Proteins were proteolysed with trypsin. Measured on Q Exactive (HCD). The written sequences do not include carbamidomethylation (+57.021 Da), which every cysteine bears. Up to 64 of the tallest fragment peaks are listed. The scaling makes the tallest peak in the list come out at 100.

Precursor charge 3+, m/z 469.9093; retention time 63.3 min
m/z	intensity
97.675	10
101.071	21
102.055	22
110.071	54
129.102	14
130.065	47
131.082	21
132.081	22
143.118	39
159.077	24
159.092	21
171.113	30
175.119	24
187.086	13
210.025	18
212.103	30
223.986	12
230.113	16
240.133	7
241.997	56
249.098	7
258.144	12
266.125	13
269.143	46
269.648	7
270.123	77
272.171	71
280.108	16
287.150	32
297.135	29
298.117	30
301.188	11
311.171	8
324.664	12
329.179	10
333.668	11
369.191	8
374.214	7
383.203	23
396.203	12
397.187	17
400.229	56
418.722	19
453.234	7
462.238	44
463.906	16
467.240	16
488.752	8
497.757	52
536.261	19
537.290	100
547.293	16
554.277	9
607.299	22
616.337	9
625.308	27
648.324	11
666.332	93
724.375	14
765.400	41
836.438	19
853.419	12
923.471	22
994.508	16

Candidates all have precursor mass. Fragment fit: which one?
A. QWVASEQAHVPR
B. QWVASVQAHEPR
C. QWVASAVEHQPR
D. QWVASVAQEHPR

Select C (QWVASAVEHQPR).

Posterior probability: 99%
Peak identities:
- a1, 101.071
- imm E, 102.055
- imm H, 110.071
- internal AS-CO, 131.082
- internal VA-CO, 143.118
- internal AS, 159.077
- imm W, 159.092
- internal VA, 171.113
- y1, 175.119
- internal ASA-H2O, 212.103
- internal ASA, 230.113
- internal VAS-H2O, 240.133
- internal VAS, 258.144
- internal HQ, 266.125
- y2, 272.171
- a2, 287.150
- b2-H2O, 297.135
- b2-NH3, 298.117
- y5-H2O^2, 324.664
- internal VASA, 329.179
- y5^2, 333.668
- y6^2, 383.203
- b3-H2O, 396.203
- b3-NH3, 397.187
- y3, 400.229
- y7^2, 418.722
- y8-H2O^2, 453.234
- y8^2, 462.238
- prec-H2O^3, 463.906
- b4-H2O, 467.240
- y9-H2O^2, 488.752
- y9^2, 497.757
- y4, 537.290
- y10^2, 547.293
- b5-H2O, 554.277
- b6-H2O, 625.308
- y5-H2O, 648.324
- y5, 666.332
- b7-H2O, 724.375
- y6, 765.400
- y7, 836.438
- b8-H2O, 853.419
- y8, 923.471
- y9, 994.508